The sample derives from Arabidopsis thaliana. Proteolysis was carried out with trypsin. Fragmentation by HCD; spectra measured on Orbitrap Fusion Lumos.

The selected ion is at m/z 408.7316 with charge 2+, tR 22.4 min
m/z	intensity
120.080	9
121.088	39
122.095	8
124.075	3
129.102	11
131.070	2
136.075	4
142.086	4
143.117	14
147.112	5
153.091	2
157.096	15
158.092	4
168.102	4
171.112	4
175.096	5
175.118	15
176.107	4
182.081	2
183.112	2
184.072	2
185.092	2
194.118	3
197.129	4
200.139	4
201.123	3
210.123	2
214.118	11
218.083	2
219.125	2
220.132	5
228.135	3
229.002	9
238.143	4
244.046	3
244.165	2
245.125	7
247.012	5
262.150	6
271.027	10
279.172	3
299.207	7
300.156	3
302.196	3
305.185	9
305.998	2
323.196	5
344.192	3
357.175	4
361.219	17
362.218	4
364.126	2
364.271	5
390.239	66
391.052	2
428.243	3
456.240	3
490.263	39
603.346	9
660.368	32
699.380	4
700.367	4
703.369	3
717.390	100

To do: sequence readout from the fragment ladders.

The precursor sits at m/z 408.7316 with charge 2+, so the neutral mass is 815.449 Da.

y ladder, read from the C-terminal end, beginning with water plus a proton (19.018):
y1 175.118: +156.100 = R
y2 262.150: +87.032 = S
y3 361.219: +99.069 = V
y4 490.263: +129.044 = E
y5 603.346: +113.083 = L/I
y6 660.368: +57.022 = G
y7 717.390: +57.022 = G
From: last y ion; to: whole peptide (MH+); difference: 99.07 = V

With a proton (1.007) as the starting point, the b ladder from the N-terminus reads:
b ion 157.096: +156.089 = a gap that fits R, or G + V (order open)
b ion 214.118: +57.022 = G
b ion 456.240: +242.122 = a gap that fits E + L/I, or K + N (order open)
Difference between MH+ less water and the last b ion: 342.21 = a gap of unknown composition

The peptide matched here is VGGIEVSR; its mass is calculated as 815.450 Da. The masses do not tell L from I, so that choice is not read from the ladders.

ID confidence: 99%
Fragment matches:
ion	m/z
y1	175.118
y2	262.150
y3	361.219
y4	490.263
y5	603.346
y6	660.368
y7	717.390
b2	157.096
b3	214.118
b5	456.240
y1-17	158.092
y2-17	245.125
y3-17	344.192
y7-18	699.380
y7-17	700.367
a2	129.102
int. GI-28	143.117
int. GI	171.112
int. GGI	228.135
int. GIE	300.156
int. GGIE	357.175